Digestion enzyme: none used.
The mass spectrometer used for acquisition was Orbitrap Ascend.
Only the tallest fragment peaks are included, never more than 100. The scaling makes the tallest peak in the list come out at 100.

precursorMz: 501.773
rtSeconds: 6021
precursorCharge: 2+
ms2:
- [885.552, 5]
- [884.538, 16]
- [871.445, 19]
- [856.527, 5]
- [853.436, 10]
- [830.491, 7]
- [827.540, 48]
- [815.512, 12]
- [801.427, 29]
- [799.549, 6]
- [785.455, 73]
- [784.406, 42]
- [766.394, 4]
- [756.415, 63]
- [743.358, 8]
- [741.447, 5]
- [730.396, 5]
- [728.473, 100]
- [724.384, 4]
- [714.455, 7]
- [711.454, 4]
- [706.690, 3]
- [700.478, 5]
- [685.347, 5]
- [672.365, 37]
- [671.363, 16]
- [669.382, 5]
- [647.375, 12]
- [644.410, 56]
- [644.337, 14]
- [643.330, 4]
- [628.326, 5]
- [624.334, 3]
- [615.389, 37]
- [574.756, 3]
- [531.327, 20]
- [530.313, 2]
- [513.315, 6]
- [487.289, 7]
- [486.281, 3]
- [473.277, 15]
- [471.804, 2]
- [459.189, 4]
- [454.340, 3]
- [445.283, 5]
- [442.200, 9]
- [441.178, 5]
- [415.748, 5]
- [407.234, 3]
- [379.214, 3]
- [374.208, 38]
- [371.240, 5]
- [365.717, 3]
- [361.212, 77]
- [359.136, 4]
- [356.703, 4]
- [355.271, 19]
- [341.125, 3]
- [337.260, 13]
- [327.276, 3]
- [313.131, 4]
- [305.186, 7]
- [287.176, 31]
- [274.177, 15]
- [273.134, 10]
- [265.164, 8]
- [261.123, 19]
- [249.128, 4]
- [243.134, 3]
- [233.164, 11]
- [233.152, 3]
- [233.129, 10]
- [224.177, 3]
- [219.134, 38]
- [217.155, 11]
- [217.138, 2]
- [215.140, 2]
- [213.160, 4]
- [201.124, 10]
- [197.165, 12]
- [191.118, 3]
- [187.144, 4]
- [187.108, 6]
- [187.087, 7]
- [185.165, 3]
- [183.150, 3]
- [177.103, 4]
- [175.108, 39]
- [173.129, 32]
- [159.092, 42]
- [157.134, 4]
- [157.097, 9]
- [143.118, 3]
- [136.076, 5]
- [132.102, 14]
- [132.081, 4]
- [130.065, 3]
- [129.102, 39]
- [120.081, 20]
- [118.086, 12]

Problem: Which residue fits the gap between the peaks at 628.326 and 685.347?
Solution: Measured gap 57.021 versus residue mass 57.021: a match to glycine (G).

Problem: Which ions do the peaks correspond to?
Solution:
132.102,y1
159.092,imm(W)
201.124,y2-H2O
219.134,y2
341.125,b3-H2O
359.136,b3
407.234,y7-NH3²⁺
415.748,y7²⁺
513.315,y5-H2O
531.327,y5
628.326,b5
644.410,y6
685.347,b6
756.415,a7
766.394,b7-H2O
784.406,b7
830.491,y7
853.436,b8-H2O
871.445,b8

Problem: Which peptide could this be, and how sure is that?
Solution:
1. DGWLRGVSL (confidence 99%)
Apparently also in the isolation window: KLLPYIVGV/2 at m/z 501.32, with y1 118.086, y2 175.108, y3 274.177, b3 355.271, b5 615.389, y6 647.375, b6 728.473, b7 827.540